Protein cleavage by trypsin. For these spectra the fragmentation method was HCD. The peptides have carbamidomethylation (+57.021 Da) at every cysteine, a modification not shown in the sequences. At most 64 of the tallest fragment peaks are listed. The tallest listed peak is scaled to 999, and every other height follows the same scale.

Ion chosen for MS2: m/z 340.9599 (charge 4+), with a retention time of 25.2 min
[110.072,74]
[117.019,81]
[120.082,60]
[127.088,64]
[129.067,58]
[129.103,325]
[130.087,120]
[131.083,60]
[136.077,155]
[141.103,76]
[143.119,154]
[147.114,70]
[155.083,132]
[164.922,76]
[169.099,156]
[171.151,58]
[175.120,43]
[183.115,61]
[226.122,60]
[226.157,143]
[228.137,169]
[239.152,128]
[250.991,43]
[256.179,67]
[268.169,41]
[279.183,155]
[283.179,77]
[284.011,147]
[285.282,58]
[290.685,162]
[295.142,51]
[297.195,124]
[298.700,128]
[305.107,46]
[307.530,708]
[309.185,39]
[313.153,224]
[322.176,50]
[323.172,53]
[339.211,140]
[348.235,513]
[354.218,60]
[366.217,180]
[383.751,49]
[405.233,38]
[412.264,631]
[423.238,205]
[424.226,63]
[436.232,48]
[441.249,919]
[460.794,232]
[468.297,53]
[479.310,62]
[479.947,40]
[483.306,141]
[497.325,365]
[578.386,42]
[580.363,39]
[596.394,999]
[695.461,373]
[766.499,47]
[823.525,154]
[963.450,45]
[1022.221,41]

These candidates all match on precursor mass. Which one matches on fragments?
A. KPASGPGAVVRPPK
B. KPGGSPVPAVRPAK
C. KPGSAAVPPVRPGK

Option A. Count of matched b and y ions: 15 for A, 3 for B and 7 for C.

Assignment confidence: near certain, 99%
Assignments: internal GP-CO = 127.09; internal GA = 129.07; y1-H2O = 129.10; y1-NH3 = 130.09; internal PA-CO = 141.10; y1 = 147.11; internal GP = 155.08; internal PA = 169.10; internal PGA = 226.12; b2 = 226.16; internal GAV = 228.14; internal VR = 256.18; b3-H2O = 279.18; b3 = 297.20; y5^2+ = 298.70; y9^3+ = 307.53; internal PASG = 313.15; y6^2+ = 348.24; b4-H2O = 366.22; y7^2+ = 383.75; y8^2+ = 412.26; b5-H2O = 423.24; b5-NH3 = 424.23; b5 = 441.25; y9^2+ = 460.79; y4-H2O = 479.31; y4 = 497.33; internal PGAVVR = 580.36; y5 = 596.39; y6 = 695.46; y7 = 766.50; y8 = 823.53